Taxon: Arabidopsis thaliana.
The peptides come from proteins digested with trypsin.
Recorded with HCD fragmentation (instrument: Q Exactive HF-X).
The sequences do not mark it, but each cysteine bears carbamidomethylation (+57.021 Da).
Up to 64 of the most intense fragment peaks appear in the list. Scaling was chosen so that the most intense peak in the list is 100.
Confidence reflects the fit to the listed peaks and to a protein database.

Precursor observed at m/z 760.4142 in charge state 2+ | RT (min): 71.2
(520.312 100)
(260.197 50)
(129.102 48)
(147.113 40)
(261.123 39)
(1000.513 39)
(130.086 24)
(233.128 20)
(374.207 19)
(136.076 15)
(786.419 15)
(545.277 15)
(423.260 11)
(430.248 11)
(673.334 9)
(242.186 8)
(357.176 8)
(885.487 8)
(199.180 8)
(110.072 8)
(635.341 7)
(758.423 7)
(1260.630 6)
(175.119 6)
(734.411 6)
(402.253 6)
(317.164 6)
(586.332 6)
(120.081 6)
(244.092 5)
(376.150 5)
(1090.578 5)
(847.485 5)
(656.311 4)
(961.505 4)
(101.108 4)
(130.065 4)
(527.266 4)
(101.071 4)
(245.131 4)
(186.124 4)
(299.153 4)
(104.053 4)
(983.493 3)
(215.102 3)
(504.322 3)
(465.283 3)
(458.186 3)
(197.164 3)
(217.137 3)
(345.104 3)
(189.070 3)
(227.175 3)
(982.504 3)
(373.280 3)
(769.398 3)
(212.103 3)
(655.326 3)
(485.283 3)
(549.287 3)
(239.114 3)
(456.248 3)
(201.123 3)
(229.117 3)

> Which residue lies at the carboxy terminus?
Lysine, i.e. K.

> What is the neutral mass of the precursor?
That works out to 1518.814 Da: (m/z − 1.00728) × 2.

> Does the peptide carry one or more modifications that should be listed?
None.

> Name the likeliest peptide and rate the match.
KGMLDQIVDPYLK - 99%

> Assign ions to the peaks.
[(101.071, "immonium Q"), (101.108, "a1"), (104.053, "immonium M"), (129.102, "y1-H2O"), (130.086, "y1-NH3"), (136.076, "immonium Y"), (147.113, "y1"), (186.124, "b2"), (189.070, "internal GM"), (201.123, "internal LD-CO"), (215.102, "internal VD"), (217.137, "internal ML-CO"), (229.117, "internal LD"), (233.128, "internal PY-CO"), (242.186, "y2-H2O"), (244.092, "internal DQ"), (245.131, "internal ML"), (260.197, "y2"), (261.123, "internal PY"), (299.153, "b3-H2O"), (317.164, "b3"), (357.176, "internal LDQ"), (374.207, "internal PYL"), (376.150, "internal DPY"), (402.253, "a4"), (423.260, "y3"), (430.248, "b4"), (456.248, "internal DQIV"), (520.312, "y4"), (527.266, "b5-H2O"), (545.277, "b5"), (549.287, "b10²⁺"), (635.341, "y5"), (655.326, "b6-H2O"), (656.311, "b6-NH3"), (673.334, "b6"), (734.411, "y6"), (758.423, "a7"), (769.398, "b7-NH3"), (786.419, "b7"), (847.485, "y7"), (885.487, "b8"), (982.504, "b9-H2O"), (983.493, "b9-NH3"), (1000.513, "b9"), (1090.578, "y9"), (1260.630, "b11")]

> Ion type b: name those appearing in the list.
b2, b3, b4, b5, b6, b7, b8, b9, b10 and b11.